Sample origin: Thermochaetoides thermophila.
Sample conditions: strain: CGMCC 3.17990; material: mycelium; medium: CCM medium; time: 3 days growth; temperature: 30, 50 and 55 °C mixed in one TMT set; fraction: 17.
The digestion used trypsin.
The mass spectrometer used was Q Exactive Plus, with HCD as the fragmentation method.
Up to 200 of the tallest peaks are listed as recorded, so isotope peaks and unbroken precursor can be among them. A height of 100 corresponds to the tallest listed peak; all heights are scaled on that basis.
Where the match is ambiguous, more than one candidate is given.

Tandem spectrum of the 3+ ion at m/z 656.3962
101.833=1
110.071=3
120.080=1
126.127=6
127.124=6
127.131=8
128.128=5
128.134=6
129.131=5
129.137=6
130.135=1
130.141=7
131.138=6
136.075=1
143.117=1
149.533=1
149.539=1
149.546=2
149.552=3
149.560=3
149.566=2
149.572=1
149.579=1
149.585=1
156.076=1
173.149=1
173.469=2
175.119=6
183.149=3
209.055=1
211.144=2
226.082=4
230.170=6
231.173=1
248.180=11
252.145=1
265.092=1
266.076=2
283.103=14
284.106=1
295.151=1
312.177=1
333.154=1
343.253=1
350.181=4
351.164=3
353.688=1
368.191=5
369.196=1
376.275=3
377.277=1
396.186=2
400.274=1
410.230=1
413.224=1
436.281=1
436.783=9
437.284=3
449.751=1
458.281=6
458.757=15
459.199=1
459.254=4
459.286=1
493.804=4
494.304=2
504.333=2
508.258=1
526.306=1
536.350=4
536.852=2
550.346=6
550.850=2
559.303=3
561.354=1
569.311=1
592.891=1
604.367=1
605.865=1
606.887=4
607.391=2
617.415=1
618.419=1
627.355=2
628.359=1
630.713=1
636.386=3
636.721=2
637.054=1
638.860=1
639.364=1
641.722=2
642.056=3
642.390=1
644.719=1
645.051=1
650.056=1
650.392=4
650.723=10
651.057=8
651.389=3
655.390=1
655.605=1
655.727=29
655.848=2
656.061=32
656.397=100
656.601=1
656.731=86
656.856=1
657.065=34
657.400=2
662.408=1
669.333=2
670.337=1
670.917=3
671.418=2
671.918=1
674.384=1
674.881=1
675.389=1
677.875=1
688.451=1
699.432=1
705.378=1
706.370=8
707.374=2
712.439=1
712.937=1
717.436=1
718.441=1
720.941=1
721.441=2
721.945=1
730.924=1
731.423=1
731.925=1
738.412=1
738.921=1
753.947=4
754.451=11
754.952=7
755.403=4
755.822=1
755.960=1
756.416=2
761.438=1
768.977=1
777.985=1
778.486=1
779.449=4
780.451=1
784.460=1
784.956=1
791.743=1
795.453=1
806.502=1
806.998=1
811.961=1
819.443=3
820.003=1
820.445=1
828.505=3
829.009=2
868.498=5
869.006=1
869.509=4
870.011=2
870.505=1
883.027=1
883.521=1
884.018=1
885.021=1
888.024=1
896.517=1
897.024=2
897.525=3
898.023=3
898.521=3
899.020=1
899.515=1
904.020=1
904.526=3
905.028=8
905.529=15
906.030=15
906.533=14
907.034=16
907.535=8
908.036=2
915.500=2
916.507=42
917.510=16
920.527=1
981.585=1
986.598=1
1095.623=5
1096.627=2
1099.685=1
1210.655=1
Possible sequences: {"[TMT6plex]-GLK[TMT6plex]DNIIQTLTHR": 0.99}
Mods: a TMT 6/10/11-plex tag on the N-terminus and a TMT 6/10/11-plex tag on K3
Intensity explained: 48%
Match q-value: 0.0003
Neutral mass: 1966.167 Da
Residues the ladder does not order: G1-L2
Fragment ions: 656.397 precursor(3+); 656.731 precursor(3+)+i; 657.065 precursor(3+)+2i; 650.723 precursor-NH3(3+); 436.783 b(4)(2+); 651.057 precursor-NH3(3+)+i; 127.131 reporter; 130.141 reporter; 230.170 tag ion; 126.127 reporter; 175.119 y(1); 128.134 reporter; 127.124 reporter; 129.137 reporter; 131.138 reporter; 550.346 b(6)(2+); 128.128 reporter; 1095.623 y(9); 129.131 reporter; 868.498 y(7); 650.392 precursor-H2O(3+); 493.804 b(5)(2+); 869.509 y(7)+i; 606.887 b(7)(2+); 110.071 Imm-H; 828.505 b(11)(2+); 437.284 b(4)(2+)+i; 651.389 precursor-NH3(3+)+2i; 670.917 b(8)(2+); 657.400 precursor(3+)+3i; 607.391 b(7)(2+)+i; 1096.627 y(9)+i; 671.418 b(8)(2+)+i; 550.850 b(6)(2+)+i; 627.355 y(5); 721.441 b(9)(2+); 494.304 b(5)(2+)+i; 829.009 b(11)(2+)+i; 721.945 b(9)(2+)+i; 777.985 b(10)(2+); 784.460 y(11)(2+); 712.439 b(9)-H2O(2+); 981.585 y(8); 778.486 b(10)(2+)+i; 712.937 b(9)-H2O(2+)+i; 413.224 y(3); 295.151 y(2)-NH3; 870.505 y(7)+2i; 312.177 y(2); 662.408 b(8)-NH3(2+); 784.956 y(11)(2+)+i; 768.977 b(10)-H2O(2+); 130.135 reporter; 671.918 b(8)(2+)+2i; 400.274 b(2); 231.173 tag ion+i; 1099.685 b(6); 888.024 b(12)-H2O(2+); 526.306 y(4); 1210.655 y(10); 628.359 y(5)+i; 986.598 b(5)